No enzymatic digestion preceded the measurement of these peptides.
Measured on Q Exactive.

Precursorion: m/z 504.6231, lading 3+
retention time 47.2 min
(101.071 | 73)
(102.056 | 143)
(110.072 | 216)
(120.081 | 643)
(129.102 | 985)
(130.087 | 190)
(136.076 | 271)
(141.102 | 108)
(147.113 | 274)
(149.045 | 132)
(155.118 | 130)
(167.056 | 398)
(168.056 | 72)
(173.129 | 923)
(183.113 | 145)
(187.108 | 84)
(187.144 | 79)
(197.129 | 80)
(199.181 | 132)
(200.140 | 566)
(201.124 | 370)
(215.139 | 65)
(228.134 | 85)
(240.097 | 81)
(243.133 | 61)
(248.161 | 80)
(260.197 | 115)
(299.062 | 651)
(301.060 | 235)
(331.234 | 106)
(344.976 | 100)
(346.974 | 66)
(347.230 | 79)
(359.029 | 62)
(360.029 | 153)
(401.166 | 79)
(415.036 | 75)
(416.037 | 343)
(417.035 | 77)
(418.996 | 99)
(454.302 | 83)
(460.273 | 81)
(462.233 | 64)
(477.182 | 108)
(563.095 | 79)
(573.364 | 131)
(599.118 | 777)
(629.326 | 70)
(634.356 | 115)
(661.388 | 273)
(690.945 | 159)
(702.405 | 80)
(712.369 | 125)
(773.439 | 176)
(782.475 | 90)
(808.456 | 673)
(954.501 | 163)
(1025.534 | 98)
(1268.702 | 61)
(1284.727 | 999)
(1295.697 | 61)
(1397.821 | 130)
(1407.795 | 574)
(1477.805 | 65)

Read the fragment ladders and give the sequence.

Since the precursor at m/z 504.6231 has charge 3+, its neutral mass is 1510.847 Da.

Stepping through the y ions from the C-terminus, beginning from water plus a proton (19.018):
y1 147.113: +128.095 = K
y2 260.197: +113.084 = L/I
y3 331.234: +71.037 = A
y4 460.273: +129.039 = E
y5 573.364: +113.091 = L/I
y6 702.405: +129.041 = E
y7 773.439: +71.034 = A
y? 1284.727: +511.288 = a gap of unknown composition
y? 1397.821: +113.094 = L/I
Last y -> MH+ (whole peptide): 114.03 = N

Result: NL[511.288 Da]AELEALK, incomplete where a mass is shown. L stands for leucine or isoleucine, which have the same mass.

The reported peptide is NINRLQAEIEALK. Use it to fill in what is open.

511.288 = NRLQ (calculated 511.287)
Peptide mass: 1510.847 Da (calculated).

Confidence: 99%
Identified fragments: 147.113 is y1; 260.197 is y2; 331.234 is y3; 460.273 is y4; 573.364 is y5; 702.405 is y6; 773.439 is y7; 1284.727 is y11; 1397.821 is y12; 228.134 is b2; 129.102 is y1-H2O; 130.087 is y1-NH3; 634.356 is y11-NH3^2+; 200.140 is a2; 101.071 is imm Q; 102.056 is imm E